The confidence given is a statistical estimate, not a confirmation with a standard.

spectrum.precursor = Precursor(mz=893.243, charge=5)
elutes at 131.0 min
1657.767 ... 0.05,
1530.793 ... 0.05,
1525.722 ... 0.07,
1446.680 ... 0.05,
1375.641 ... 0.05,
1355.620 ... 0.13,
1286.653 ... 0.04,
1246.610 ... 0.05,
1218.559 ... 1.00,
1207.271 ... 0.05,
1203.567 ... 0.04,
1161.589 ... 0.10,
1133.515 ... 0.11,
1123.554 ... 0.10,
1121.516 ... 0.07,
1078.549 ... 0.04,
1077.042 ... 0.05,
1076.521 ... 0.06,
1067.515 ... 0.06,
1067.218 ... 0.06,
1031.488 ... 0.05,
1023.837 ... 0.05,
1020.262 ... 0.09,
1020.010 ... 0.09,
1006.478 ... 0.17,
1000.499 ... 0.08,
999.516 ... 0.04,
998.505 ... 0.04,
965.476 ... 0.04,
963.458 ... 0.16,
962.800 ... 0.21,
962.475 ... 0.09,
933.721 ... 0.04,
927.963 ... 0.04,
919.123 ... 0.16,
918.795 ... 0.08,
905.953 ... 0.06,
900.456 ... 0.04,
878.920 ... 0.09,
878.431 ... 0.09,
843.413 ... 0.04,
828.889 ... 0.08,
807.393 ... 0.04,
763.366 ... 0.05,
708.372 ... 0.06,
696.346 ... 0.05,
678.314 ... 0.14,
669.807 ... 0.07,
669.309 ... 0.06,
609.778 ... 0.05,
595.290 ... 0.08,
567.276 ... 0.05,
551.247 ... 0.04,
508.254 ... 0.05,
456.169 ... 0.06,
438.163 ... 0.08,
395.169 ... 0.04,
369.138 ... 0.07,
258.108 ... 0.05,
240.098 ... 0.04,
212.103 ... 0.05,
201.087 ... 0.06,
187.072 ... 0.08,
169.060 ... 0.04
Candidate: EGAESLEQHLGLEALMSSGRVDNLAVVMGLHPDYFTSFWR
Probability: 90%
Other contenders: n/a
PTMs: none
Molecular formula: C198H301N53O61S2
Cleavages seen: 20 of 39
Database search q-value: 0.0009
From protein: Sestrin-2 (SESN2, P58004)
Protein positions: 56-95
Taxon: Homo sapiens
Ion assignments:
b2-H2O 169.060
b2 187.072
int. AE 201.087
b3-H2O 240.098
b3 258.108
b4-H2O 369.138
int. EQH 395.169
b5-H2O 456.169
int. LEQH 508.254
y4 595.290
y9++ 609.778
y10-H2O++ 669.309
y10-NH3++ 669.807
y10++ 678.314
y5 696.346
y12++ 763.366
y13++ 828.889
y6 843.413
y14++ 878.431
y24+++ 918.795
y24+++ 13C 919.123
y15++ 927.963
y25+++ 962.475
y16++ 963.458
y7 1006.478
y17++ 1020.010
y27+++ 1023.837
b10-H2O 1076.521
y18++ 1077.042
y8 1121.516
y30+++ 1123.554
b11-H2O 1133.515
b23-H2O++ 1203.567
b34+++ 1207.271
y9 1218.559
b12-H2O 1246.610
y10 1355.620
b13-H2O 1375.641
b14-H2O 1446.680
y12 1525.722

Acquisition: The sample analysed here came from Homo sapiens. Experimental condition: strain: HepG2; material: cell lysate; extract: anti-Flag pull-down; time: 24 h after adenovirus. For digestion, trypsin was used. Setup: Orbitrap Fusion, HCD.